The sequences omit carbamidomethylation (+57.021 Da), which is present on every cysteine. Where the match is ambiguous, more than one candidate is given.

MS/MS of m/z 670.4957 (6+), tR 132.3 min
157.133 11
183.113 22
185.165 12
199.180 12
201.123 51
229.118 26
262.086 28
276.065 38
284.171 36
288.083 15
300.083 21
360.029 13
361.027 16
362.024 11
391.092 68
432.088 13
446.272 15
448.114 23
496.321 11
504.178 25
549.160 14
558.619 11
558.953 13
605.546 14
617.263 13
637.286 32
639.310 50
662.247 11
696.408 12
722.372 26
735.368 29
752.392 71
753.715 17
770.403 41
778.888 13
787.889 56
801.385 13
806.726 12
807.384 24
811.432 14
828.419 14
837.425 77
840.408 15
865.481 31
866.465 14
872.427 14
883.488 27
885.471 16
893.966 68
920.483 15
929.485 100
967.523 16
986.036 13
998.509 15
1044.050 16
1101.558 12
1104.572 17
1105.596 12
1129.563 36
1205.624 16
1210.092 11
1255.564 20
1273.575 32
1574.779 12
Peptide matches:
* EVEKGNLIDCDILTCGDDIAIVMTHTHGVDAELVHK | almost certain, 99%
Chemical formula: C170H277N47O59S3; Calculated monoisotopic mass: 4016.9282 Da; Share of listed intensity explained: 77%; Protein: Fructose-1,6-bisphosphate aldolase/phosphatase (fbp, O67659); Taxon: Aquifex aeolicus; Neutral mass: 4016.931 Da; Stretches of unproven order: E1-V2, E3-L7, C10-D11, G16-D18, T24-H25, G28-V29, A31-E32, L33-V34, H35-K36
Assigned peaks:
a2: 201.123
b2: 229.118
int. TC: 262.086
int. DC: 276.065
y2: 284.171
int. GDD: 288.083
int. DCD: 391.092
int. CGDD: 448.114
y4: 496.321
int. IDCD: 504.178
y15 3+: 558.619
y15 3+ isotope: 558.953
b11 2+: 637.286
b6-H2O: 639.310
y6: 696.408
y13 2+: 722.372
b7-H2O: 752.392
b7: 770.403
y14-H2O 2+: 778.888
y14 2+: 787.889
y22 3+: 806.726
y7: 811.432
y15-H2O 2+: 828.419
y15 2+: 837.425
y23 3+: 840.408
b8-H2O: 865.481
b8-NH3: 866.465
b8: 883.488
y16 2+: 893.966
y17-H2O 2+: 920.483
y17 2+: 929.485
y9: 967.523
y18 2+: 986.036
b9: 998.509
y10: 1104.572
y21 2+: 1129.563
y11: 1205.624
b11-H2O: 1255.564
b11: 1273.575
y14: 1574.779

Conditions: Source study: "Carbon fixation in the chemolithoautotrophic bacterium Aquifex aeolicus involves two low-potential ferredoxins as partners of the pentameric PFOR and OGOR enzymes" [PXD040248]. The sample was taken from Aquifex aeolicus. Recorded for this sample: strain: VF5; material: cells; medium: SME mineral medium with H2/CO2 and thiosulfate; time: late exponential phase; extract: soluble fraction. Proteolytic enzyme: trypsin. The measurements used Q Exactive as the mass spectrometer and HCD for fragmentation.